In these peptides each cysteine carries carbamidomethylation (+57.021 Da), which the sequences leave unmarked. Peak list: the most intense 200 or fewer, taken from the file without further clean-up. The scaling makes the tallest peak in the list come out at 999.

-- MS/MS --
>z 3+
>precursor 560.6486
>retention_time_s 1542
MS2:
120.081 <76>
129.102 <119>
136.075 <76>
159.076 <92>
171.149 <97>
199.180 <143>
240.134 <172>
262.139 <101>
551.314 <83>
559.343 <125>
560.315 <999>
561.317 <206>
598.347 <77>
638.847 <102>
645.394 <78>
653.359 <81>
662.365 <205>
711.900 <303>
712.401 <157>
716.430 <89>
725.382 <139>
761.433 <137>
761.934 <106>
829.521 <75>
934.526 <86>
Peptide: GTVVELDHLAAAIKDK - 0.90
Molecular formula: C74H126N20O24 | Monoisotopic mass: 1678.9254 Da | Error: -0.8 ppm | Bonds covered: 7 of 15 | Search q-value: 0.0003
Peak labels: [(129.102, "y(1)-H2O+"), (159.076, "b(2)+"), (240.134, "b(3)-H2O+"), (262.139, "y(2)+"), (645.394, "y(6)+"), (653.359, "y(12)-H2O++"), (662.365, "y(12)++"), (711.900, "y(13)++"), (712.401, "y(13)++ isotope"), (716.430, "y(7)+"), (761.433, "y(14)++"), (761.934, "y(14)++ isotope"), (829.521, "y(8)+")]

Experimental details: Experimental condition: material: biological traces on historical clothing; extract: SDS-PAGE single band, trypsin digest. The protein sample was treated with trypsin for digestion. MS/MS acquired on Orbitrap Astral.